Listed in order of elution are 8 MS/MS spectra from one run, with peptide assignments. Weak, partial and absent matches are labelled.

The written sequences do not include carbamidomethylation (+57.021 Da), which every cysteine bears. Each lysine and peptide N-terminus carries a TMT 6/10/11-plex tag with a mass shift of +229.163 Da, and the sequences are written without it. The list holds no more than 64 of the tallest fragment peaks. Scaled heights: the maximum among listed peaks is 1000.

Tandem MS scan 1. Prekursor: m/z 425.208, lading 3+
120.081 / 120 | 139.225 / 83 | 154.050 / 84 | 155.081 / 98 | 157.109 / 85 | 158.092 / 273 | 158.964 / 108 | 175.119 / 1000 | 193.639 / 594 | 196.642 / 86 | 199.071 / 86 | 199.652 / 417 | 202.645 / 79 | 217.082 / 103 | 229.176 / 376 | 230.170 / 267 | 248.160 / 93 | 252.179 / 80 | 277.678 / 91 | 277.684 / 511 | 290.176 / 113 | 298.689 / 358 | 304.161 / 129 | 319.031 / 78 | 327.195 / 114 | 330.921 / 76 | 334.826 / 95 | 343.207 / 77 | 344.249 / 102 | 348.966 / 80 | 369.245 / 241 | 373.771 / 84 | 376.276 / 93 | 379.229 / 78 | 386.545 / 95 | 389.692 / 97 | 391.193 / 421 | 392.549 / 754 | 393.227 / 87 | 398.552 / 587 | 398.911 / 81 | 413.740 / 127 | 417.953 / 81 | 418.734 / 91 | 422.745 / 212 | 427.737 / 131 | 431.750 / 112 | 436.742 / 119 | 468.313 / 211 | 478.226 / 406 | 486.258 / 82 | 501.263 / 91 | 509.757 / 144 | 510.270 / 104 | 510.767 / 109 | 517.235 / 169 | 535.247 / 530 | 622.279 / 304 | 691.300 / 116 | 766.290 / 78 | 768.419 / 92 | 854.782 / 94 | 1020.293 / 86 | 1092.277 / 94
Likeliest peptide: RVS[Phospho]SGSSER
Certainty: confident
Could also be: none found
Matched intensity: 53%; Stretches of unproven order: V2-S3
Labelled peaks: y1-H2O = 157.109 | y1-NH3 = 158.092 | y1 = 175.119 | b1^2 = 193.639 | internal-SE-H2O = 199.071 | internal-SE = 217.082 | cleaved tag = 230.170 | b3-H3PO4^2 = 277.684 | y2 = 304.161 | b5-H2O^2 = 389.692 | y3 = 391.193 | p-H3PO4^3 = 392.549 | b6-H3PO4^2 = 393.227 | b7-H3PO4^2 = 436.742 | b2-NH3 = 468.313 | y4 = 478.226 | b8-H3PO4^2 = 501.263 | y5-H2O = 517.235 | y5 = 535.247 | y6 = 622.279 | y7-H3PO4 = 691.300

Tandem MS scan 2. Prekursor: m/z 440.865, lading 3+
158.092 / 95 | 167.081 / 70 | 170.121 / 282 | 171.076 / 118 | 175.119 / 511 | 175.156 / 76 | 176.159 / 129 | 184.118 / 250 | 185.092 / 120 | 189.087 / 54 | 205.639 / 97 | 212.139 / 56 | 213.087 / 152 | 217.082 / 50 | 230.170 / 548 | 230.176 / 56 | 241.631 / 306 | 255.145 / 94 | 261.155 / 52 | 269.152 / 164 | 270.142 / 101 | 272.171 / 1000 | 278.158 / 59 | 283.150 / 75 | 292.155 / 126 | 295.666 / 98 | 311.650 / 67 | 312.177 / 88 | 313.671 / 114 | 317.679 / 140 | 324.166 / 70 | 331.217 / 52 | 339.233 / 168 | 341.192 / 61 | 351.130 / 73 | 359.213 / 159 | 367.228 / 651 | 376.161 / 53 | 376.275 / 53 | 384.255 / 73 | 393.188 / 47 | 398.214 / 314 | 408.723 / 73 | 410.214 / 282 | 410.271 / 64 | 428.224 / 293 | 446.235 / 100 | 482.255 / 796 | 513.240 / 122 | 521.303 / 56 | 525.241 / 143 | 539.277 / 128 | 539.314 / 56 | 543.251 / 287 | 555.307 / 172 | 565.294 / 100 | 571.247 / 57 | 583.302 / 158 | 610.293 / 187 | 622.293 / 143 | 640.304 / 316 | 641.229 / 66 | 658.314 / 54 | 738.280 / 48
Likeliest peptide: HDTPDSS[Phospho]PR
Certainty: fairly confident
Could also be: none found
Matched intensity: 61%; Stretches of unproven order: D5-S7
Labelled peaks: y1-NH3 = 158.092 | y1 = 175.119 | b1^2 = 184.118 | internal-PD-CO = 185.092 | internal-DT-CO = 189.087 | internal-PD = 213.087 | internal-DT = 217.082 | cleaved tag = 230.170 | b2^2 = 241.631 | y2-NH3 = 255.145 | y2 = 272.171 | b3-H2O^2 = 283.150 | b3^2 = 292.155 | a1 = 339.233 | y3-H3PO4 = 341.192 | b1 = 367.228 | y4-H3PO4 = 428.224 | b2 = 482.255 | y5-H3PO4 = 543.251 | a3 = 555.307 | b3-H2O = 565.294 | b3 = 583.302 | y6-H3PO4 = 640.304 | y5 = 641.229 | y6 = 738.280

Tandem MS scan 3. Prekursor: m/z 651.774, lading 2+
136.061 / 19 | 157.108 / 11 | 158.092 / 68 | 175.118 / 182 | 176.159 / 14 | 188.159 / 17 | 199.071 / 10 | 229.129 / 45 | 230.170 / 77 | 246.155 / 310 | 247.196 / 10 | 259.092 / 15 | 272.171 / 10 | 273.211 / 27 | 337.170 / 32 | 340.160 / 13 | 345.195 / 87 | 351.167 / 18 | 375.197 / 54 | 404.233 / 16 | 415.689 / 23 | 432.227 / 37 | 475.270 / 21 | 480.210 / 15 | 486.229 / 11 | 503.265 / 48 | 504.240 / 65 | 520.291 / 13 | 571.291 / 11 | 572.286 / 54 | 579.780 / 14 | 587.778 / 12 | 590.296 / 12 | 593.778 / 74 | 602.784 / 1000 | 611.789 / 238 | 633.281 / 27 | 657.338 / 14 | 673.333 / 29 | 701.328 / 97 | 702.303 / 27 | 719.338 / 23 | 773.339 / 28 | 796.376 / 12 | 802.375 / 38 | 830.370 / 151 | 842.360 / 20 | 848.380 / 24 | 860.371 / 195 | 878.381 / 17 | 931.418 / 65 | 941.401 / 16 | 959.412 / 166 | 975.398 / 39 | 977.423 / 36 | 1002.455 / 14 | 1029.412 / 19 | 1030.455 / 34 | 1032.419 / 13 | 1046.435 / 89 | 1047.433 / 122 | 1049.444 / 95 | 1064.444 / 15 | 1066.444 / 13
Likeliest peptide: DSAS[Phospho]EEEAR
Certainty: confident
Could also be: none found
Matched intensity: 69%; Stretches of unproven order: none
Labelled peaks: y1-H2O = 157.108 | y1-NH3 = 158.092 | y1 = 175.118 | y2-NH3 = 229.129 | cleaved tag = 230.170 | y2 = 246.155 | internal-EE = 259.092 | b1 = 345.195 | y3 = 375.197 | a2 = 404.233 | b2 = 432.227 | a3 = 475.270 | y4-H2O = 486.229 | b3 = 503.265 | y4 = 504.240 | b4-H3PO4 = 572.286 | p-H3PO4^2 = 602.784 | y5 = 633.281 | b5-H3PO4 = 701.328 | y6-H3PO4 = 702.303 | y7-H3PO4 = 773.339 | b6-H3PO4 = 830.370 | y8-H3PO4 = 860.371 | b7-H3PO4 = 959.412 | b8-H3PO4 = 1030.455

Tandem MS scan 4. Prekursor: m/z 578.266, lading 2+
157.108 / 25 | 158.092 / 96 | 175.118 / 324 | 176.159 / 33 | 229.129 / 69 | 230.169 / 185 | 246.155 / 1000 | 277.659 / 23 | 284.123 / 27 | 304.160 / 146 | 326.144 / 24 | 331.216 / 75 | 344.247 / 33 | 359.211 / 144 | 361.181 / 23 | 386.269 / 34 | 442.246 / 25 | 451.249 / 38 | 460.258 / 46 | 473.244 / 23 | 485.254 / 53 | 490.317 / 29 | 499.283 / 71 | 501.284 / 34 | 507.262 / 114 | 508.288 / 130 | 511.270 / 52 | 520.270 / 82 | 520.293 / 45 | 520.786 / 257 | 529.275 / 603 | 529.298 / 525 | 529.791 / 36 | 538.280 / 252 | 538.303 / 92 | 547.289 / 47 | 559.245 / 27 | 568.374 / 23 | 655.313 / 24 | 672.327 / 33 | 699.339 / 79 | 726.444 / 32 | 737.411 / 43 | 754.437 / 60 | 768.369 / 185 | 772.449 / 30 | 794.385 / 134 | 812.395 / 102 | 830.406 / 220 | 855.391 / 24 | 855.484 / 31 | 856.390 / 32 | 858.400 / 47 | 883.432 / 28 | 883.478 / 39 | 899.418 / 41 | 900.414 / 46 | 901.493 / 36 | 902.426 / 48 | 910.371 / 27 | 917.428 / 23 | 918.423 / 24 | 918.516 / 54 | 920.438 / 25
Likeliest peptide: ETS[Phospho]PADAR
Certainty: confident
Could also be: none found
Matched intensity: 45%; Stretches of unproven order: P4-A5
Labelled peaks: y1-H2O = 157.108 | y1-NH3 = 158.092 | y1 = 175.118 | y2-NH3 = 229.129 | cleaved tag = 230.169 | y2 = 246.155 | internal-PAD = 284.123 | a1 = 331.216 | b1 = 359.211 | y3 = 361.181 | b2-H2O = 442.246 | b2 = 460.258 | y5 = 529.275 | y7-H3PO4 = 699.339 | b6-H3PO4 = 812.395 | b7-H3PO4 = 883.432 | b6 = 910.371

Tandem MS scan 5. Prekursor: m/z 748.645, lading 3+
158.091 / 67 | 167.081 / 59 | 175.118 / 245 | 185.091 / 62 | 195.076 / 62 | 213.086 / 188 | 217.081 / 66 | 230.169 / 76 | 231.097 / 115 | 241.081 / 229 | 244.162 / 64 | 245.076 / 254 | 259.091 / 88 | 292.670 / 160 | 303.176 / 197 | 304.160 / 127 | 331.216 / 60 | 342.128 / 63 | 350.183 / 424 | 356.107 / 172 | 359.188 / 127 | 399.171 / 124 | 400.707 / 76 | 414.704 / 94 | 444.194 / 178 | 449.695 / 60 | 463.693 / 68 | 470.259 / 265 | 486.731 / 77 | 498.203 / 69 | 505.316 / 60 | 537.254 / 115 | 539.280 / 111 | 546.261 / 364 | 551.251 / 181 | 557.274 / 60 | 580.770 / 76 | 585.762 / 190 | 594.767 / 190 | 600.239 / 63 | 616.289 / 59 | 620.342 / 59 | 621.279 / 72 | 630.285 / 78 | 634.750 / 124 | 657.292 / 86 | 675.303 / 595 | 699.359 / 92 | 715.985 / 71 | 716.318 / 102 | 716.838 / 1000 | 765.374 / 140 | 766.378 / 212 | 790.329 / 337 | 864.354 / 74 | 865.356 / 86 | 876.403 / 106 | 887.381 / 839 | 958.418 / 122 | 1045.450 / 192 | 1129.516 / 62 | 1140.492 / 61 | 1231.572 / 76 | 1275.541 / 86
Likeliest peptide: RES[Phospho]DESGESAPDEGGEGAR
Certainty: confident
Could also be: none found
Matched intensity: 58%; Stretches of unproven order: R1-D4, S6-E8, G14-E16, G17-A18
Labelled peaks: y1-NH3 = 158.091 | y1 = 175.118 | internal-PD-CO = 185.091 | internal-PD = 213.086 | internal-ES = 217.081 | cleaved tag = 230.169 | internal-DE = 245.076 | b3-H3PO4^2 = 292.670 | y3 = 303.176 | internal-PDE = 342.128 | b4-H3PO4^2 = 350.183 | b4^2 = 399.171 | b5-H3PO4^2 = 414.704 | y9^2 = 444.194 | b5^2 = 463.693 | b7-H3PO4^2 = 486.731 | b6-H2O^2 = 498.203 | y6 = 546.261 | b8-H3PO4^2 = 551.251 | b9-H3PO4^2 = 594.767 | b8^2 = 600.239 | b10-H3PO4^2 = 630.285 | b9-H2O^2 = 634.750 | y7-H2O = 657.292 | y7 = 675.303 | b4-H3PO4 = 699.359 | p-H3PO4^3 = 715.985 | p-H3PO4^3 iso1 = 716.318 | y8 = 790.329 | y9 = 887.381 | y10 = 958.418 | y11 = 1045.450

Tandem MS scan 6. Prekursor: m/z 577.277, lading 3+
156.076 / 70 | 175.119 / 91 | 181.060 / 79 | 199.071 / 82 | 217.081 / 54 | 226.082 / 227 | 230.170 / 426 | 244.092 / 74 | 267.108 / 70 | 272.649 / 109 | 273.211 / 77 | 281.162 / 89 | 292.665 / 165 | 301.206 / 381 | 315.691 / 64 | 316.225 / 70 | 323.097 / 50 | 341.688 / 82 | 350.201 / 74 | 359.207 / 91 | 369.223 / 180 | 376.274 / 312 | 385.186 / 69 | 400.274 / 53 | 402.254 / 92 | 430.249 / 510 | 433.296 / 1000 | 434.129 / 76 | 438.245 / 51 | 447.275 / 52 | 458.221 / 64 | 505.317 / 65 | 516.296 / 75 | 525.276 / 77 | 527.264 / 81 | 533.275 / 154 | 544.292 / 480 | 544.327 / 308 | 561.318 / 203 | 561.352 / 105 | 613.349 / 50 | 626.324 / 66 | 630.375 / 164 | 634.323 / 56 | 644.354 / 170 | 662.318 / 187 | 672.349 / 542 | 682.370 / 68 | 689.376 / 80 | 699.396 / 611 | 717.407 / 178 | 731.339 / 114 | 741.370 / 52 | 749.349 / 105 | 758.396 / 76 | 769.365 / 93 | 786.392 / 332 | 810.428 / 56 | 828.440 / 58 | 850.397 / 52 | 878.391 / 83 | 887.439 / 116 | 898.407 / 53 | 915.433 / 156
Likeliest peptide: AENQNESS[Phospho]QGK
Certainty: fairly confident
Could also be: none found
Matched intensity: 64%; Stretches of unproven order: S7-S8
Labelled peaks: internal-ES-H2O = 199.071 | internal-ES = 217.081 | internal-EN-H2O = 226.082 | cleaved tag = 230.170 | internal-EN = 244.092 | a1 = 273.211 | b1 = 301.206 | y4-H3PO4^2 = 315.691 | y5-H3PO4^2 = 359.207 | y1 = 376.274 | a2 = 402.254 | b2 = 430.249 | y2 = 433.296 | a3 = 516.296 | b3-NH3 = 527.264 | b3 = 544.292 | y3-NH3 = 544.327 | y3 = 561.352 | y4-H3PO4 = 630.375 | a4 = 644.354 | b4 = 672.349 | y5-H3PO4 = 717.407 | a5 = 758.396 | b5-NH3 = 769.365 | b5 = 786.392 | a6 = 887.439 | b6-NH3 = 898.407 | b6 = 915.433

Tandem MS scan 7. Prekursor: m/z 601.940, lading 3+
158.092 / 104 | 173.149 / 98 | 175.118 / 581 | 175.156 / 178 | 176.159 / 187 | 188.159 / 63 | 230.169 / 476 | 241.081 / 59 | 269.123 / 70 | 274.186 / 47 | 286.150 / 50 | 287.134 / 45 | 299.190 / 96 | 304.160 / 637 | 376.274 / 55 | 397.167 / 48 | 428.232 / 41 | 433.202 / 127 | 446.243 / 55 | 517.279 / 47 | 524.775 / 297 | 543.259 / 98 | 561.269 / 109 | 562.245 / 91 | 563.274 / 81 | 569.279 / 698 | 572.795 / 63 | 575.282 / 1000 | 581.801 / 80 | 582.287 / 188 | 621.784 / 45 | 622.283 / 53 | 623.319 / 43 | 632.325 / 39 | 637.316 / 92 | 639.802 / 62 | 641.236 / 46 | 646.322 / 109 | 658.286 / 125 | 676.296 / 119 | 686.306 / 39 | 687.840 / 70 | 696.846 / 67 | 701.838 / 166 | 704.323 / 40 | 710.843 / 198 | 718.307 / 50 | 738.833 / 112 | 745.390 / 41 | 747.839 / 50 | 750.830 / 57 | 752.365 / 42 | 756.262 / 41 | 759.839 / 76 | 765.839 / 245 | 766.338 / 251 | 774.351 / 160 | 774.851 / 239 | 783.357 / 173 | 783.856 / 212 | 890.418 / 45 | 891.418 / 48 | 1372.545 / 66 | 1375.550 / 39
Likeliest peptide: S[Phospho]EDDKEEEER
Certainty: confident
Could also be: none found
Matched intensity: 48%; Stretches of unproven order: K5-E6
Labelled peaks: y1-NH3 = 158.092 | y1 = 175.118 | cleaved tag = 230.169 | y2-H2O = 286.150 | y2-NH3 = 287.134 | y2 = 304.160 | b1 = 397.167 | b2-H3PO4 = 428.232 | y3 = 433.202 | y6^2 = 524.775 | b3-H3PO4 = 543.259 | y4 = 562.245 | p-H3PO4^3 = 569.279 | b6-H3PO4^2 = 572.795 | y7^2 = 582.287 | b6^2 = 621.784 | b6^2 iso1 = 622.283 | b7-H3PO4^2 = 637.316 | y8^2 = 639.802 | b3 = 641.236 | b4-H3PO4 = 658.286 | b7^2 = 686.306 | b8-H3PO4^2 = 701.838 | y9^2 = 704.323 | internal-KEEE = 745.390 | b8^2 = 750.830 | b4 = 756.262

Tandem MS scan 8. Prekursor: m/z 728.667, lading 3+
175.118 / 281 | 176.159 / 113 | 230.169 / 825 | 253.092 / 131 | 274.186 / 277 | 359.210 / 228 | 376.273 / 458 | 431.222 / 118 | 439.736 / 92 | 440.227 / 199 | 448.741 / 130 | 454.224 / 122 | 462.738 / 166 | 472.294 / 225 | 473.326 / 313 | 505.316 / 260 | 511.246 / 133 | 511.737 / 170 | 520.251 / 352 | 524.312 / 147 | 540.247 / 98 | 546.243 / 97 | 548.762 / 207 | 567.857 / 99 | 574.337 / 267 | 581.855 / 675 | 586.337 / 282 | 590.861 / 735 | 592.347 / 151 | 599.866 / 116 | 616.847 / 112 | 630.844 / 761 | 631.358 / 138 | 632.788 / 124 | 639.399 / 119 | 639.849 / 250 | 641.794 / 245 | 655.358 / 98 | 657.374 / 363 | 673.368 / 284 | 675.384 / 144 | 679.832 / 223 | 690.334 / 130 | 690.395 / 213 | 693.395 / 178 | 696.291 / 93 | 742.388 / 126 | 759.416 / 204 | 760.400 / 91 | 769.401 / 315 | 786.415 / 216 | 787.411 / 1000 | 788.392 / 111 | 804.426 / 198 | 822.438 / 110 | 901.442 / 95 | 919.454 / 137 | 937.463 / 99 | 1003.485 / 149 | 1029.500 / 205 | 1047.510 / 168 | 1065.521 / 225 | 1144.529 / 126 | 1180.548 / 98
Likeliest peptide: ELNSNHDGADET[Phospho]SEK
Certainty: leaning
Could also be: ELNSNHDGADETS[Phospho]EK, doubtful; ELNS[Phospho]NHDGADETSEK, doubtful
Labelled peaks (first sequence): cleaved tag = 230.169 | b1 = 359.210 | y1 = 376.273 | b6-NH3^2 = 454.224 | b6^2 = 462.738 | b2 = 472.294 | y2 = 505.316 | b7-H2O^2 = 511.246 | b7-NH3^2 = 511.737 | b7^2 = 520.251 | b8-NH3^2 = 540.247 | b8^2 = 548.762 | y3-H2O = 574.337 | b3 = 586.337 | y3 = 592.347 | b10-H2O^2 = 632.788 | b10^2 = 641.794 | b4-H2O = 655.358 | b4 = 673.368 | y4-H3PO4 = 675.384 | a5 = 759.416 | b5-H2O = 769.401 | b5 = 787.411 | y5-H3PO4 = 804.426 | y6-H3PO4 = 919.454 | y8-H3PO4 = 1047.510

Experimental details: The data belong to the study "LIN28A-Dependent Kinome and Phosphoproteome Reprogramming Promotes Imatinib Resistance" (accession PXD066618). Species of origin: Homo sapiens. The study compares the proteome and phosphoproteome of the K562 chronic myeloid leukemia cell line with an imatinib-resistant derivative (ImR), cultured with or without imatinib, to find mediators of tyrosine kinase inhibitor resistance. Further TMT plexes compare ImR cells with LIN28A shRNA knockdown against scrambled control, and K562 cells overexpressing LIN28A against empty vector. Each run is a high-pH fraction of one multiplexed TMT-11plex pool, so conditions are mixed within each run. The peptides come from proteins digested with trypsin. The fragmentation method was HCD, and the measurements were made on Q Exactive Plus.